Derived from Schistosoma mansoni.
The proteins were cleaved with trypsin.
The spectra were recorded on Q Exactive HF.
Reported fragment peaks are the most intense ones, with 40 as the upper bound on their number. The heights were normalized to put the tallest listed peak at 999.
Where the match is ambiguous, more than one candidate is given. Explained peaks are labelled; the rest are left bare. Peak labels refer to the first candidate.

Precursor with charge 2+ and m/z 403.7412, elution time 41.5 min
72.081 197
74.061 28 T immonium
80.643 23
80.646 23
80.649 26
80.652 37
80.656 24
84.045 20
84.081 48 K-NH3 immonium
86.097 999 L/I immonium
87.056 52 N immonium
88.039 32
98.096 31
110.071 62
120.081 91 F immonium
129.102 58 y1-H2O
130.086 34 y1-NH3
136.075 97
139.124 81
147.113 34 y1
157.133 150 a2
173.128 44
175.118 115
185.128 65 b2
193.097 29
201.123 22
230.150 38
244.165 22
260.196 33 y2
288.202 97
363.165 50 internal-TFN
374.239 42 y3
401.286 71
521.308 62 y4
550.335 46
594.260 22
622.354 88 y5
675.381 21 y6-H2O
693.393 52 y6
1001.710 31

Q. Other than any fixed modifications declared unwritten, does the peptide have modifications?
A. No.

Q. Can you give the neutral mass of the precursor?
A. The calculation (m/z − 1.00728) × 2 returns 805.468 Da.

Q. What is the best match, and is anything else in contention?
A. LATFNLK, confident, 99%